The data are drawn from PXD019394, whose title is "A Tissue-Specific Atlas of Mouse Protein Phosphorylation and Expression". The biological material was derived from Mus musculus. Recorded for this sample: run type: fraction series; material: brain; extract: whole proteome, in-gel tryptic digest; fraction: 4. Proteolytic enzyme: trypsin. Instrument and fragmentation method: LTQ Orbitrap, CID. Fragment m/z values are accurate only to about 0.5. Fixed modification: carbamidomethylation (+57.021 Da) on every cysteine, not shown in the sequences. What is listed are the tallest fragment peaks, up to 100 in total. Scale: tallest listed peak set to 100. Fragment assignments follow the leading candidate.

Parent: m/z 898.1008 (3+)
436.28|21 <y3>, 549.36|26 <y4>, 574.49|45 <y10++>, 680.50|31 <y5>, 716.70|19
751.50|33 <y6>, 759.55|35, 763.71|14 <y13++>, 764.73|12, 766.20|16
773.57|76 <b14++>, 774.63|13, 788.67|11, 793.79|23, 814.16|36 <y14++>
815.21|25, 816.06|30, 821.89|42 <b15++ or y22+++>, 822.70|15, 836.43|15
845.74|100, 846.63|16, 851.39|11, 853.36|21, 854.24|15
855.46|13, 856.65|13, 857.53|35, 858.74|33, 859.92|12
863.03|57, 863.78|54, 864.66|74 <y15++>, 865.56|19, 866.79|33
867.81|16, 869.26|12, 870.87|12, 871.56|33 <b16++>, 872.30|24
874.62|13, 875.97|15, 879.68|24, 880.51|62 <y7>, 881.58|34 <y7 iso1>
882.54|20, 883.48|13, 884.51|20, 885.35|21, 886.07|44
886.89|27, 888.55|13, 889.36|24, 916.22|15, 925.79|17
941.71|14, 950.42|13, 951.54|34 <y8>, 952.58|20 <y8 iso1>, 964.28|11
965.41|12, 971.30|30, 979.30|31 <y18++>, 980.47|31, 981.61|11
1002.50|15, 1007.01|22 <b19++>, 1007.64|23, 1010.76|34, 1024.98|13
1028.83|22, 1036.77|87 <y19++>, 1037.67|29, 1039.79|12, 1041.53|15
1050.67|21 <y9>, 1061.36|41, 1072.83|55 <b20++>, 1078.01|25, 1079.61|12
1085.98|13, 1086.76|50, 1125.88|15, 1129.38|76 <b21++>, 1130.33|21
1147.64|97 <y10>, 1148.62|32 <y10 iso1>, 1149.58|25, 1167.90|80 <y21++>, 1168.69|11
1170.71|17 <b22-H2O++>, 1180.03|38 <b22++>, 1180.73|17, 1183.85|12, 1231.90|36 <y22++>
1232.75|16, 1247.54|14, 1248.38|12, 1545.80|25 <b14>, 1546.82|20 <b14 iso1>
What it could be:
1) VMQYVN[+0.9840]GATTTHQLPVAEAMLTCR - about even
2) VMQYVNGATTTHQ[+0.9840]LPVAEAMLTCR - less likely
Positional isomers that this scan does not fully resolve.